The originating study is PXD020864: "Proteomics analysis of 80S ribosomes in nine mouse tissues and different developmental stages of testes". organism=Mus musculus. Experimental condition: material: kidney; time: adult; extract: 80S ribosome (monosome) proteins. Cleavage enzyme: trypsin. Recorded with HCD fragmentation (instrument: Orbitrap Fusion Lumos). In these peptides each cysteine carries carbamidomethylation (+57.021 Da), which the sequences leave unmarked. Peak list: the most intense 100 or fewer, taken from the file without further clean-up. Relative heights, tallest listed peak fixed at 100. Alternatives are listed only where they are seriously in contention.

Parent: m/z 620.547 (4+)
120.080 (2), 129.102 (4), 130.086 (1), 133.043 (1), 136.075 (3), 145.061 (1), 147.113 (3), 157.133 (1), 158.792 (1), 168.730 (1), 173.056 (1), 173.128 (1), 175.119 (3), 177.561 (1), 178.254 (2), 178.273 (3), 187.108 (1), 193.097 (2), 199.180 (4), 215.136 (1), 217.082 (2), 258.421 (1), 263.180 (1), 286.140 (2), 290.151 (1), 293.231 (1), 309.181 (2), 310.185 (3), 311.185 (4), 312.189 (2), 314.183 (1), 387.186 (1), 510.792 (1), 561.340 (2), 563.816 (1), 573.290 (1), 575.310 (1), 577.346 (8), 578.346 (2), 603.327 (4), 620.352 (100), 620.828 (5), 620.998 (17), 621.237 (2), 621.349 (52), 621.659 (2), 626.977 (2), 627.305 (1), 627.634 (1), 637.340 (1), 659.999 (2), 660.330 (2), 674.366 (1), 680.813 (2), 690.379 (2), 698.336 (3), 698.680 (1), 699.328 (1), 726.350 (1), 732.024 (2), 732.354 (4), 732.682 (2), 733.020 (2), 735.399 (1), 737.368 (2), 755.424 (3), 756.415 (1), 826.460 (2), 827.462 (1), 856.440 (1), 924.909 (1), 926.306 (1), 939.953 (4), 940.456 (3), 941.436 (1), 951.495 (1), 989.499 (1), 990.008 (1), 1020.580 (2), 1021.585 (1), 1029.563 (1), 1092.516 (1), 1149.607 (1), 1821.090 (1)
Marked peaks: 147.113 [y1], 561.340 [y5], 690.379 [y6], 1092.516 [y10], 680.813 [y12²⁺], 737.368 [y13²⁺], 939.953 [y16²⁺], 626.977 [y16³⁺], 989.499 [y17²⁺], 659.999 [y17³⁺], 698.336 [y18³⁺], 732.024 [y19³⁺], 173.056 [b2], 286.140 [b3], 387.186 [b4], 129.102 [y1-H2O], 130.086 [y1-NH3], 145.061 [a2], 133.043 [immonium C(cam)], 136.075 [immonium Y], 627.305 [y16³⁺ 13C], 627.634 [y16³⁺ 13C2], 660.330 [y17³⁺ 13C], 732.354 [y19³⁺ 13C], 732.682 [y19³⁺ 13C2], 733.020 [y19³⁺ 13C3], 940.456 [y16²⁺ 13C], 990.008 [y17²⁺ 13C]
Leading candidate: DGLTDVYNKIHMGNCAENTAKK, probability 90%
PTMs: only the fixed ones
Bond coverage: 11 of 21
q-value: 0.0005
Species: Mus musculus
Order taken from the database: D1-G2, Y7-K9, H11-M12, G13-A16, N18-K21